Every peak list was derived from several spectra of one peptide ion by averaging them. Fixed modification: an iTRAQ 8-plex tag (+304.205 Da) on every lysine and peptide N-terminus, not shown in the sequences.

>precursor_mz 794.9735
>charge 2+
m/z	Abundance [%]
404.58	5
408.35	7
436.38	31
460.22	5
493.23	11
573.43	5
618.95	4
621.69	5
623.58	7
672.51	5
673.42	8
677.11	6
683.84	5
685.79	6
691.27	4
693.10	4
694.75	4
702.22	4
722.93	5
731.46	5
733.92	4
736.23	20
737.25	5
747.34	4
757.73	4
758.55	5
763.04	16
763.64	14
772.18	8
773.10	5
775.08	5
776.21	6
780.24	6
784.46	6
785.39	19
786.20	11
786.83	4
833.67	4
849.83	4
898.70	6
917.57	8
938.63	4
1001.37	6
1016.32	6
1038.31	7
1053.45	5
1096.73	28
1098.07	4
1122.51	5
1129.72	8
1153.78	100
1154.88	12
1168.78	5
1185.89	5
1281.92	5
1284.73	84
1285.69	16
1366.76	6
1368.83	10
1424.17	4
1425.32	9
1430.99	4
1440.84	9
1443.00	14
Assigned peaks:
y4	460.22
y5 +L	573.43
y6 +V	672.51
y7 +L	785.39
y8 +I	898.70
y10 +PT	1096.73
y11 +G	1153.78
b1 +M	436.38
b2 +G	493.23
b4 +PT	691.27
b6 +IL	917.57
b8 +VL	1129.72
b4-H2O	673.42
a1	408.35
y11 iso1	1154.88
Candidates, best first:
#1 MGPTILVLSPTR, 0.99
Intensity explained: 39% | Bond coverage: 7 of 11 | Residues the ladder does not order: P3-T4, S9-R12

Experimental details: This sample is of Arabidopsis thaliana origin. Fragment ions were generated by CID. Fragments were measured at unit resolution, so match them within 0.5 m/z.